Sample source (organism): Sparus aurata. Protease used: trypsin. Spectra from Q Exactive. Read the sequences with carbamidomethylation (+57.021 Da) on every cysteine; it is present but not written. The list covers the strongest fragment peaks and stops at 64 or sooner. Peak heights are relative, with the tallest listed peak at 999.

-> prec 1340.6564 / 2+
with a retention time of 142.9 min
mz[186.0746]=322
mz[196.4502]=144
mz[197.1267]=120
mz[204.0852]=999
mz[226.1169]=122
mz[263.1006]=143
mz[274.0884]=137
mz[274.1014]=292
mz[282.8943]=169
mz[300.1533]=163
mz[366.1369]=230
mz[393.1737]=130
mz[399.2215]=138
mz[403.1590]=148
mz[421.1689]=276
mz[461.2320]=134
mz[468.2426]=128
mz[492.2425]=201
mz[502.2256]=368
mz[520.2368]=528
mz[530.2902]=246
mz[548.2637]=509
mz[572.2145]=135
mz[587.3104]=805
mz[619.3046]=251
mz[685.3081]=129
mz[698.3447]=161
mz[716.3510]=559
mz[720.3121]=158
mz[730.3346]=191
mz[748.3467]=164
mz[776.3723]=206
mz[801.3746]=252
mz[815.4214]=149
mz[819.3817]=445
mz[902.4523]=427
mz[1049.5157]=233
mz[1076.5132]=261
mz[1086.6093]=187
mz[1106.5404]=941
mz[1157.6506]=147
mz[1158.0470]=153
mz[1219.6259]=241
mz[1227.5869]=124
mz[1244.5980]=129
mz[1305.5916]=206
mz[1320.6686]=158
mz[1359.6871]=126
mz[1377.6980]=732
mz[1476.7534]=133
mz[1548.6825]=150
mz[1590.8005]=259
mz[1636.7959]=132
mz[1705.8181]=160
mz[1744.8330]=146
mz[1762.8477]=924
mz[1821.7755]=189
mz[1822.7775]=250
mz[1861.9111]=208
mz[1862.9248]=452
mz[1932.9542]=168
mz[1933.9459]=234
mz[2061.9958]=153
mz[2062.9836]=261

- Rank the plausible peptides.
  SADFVVEAVGDNVGTLGFSVEGPSQAK (prob. 99%)

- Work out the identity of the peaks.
  DF internal (263.1006) | b3+ (274.1014) | VEA internal (300.1533) | a4+ (393.1737) | VVEA internal (399.2215) | b4-H2O+ (403.1590) | b4+ (421.1689) | a5+ (492.2425) | b5-H2O+ (502.2256) | b5+ (520.2368) | y5+ (530.2902) | y6+ (587.3104) | b6+ (619.3046) | y7-H2O+ (698.3447) | y7+ (716.3510) | b7-H2O+ (730.3346) | b7+ (748.3467) | b8-H2O+ (801.3746) | y8+ (815.4214) | b8+ (819.3817) | y9+ (902.4523) | y10+ (1049.5157) | y11+ (1106.5404) | y12+ (1219.6259) | y13+ (1320.6686) | y14-H2O+ (1359.6871) | y14+ (1377.6980) | y15+ (1476.7534) | y16+ (1590.8005) | y17+ (1705.8181) | y18-H2O+ (1744.8330) | y18+ (1762.8477) | y19+ (1861.9111) | y19+ M+1 (1862.9248) | y20+ (1932.9542) | y20+ M+1 (1933.9459) | y21+ (2061.9958) | y21+ M+1 (2062.9836)

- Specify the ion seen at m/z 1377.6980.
  For m/z 1377.6980, the assignment is y14+: the last 14 residues (GTLGFSVEGPSQAK), charge 1+.